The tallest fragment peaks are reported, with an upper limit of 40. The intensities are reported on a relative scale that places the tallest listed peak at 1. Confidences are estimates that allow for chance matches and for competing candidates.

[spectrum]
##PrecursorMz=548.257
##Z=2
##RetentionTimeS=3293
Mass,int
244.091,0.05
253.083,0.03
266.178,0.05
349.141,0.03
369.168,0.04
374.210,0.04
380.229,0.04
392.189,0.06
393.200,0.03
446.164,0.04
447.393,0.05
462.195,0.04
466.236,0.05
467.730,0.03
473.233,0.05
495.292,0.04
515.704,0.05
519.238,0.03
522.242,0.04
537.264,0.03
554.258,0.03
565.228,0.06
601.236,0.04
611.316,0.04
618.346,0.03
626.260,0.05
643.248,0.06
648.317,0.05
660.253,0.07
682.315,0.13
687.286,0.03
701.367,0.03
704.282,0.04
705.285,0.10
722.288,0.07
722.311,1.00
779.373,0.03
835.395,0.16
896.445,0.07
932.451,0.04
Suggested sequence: YPIPYDDGR
Estimated probability: 0.99
Molecular formula: C50H70N12O16; Monoisotopic mass: 1094.5033 Da; Explained intensity: 46%; Bonds covered: 4 of 8; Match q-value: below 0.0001; Neutral mass: 1094.499 Da; Order taken from the database: P4-Y5, D6-R9
Fragment matches: 374.210 = b3 | 462.195 = y4 | 705.285 = y6-NH3 | 722.311 = y6 | 835.395 = y7 | 932.451 = y8

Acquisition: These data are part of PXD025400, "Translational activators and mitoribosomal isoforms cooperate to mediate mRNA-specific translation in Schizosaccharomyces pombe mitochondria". The sample derives from Schizosaccharomyces pombe 927. Conditions of this sample: material: mitochondria; extract: anti-cMyc immunoprecipitate. The peptides come from proteins digested with trypsin. Instrument | timsTOF Pro.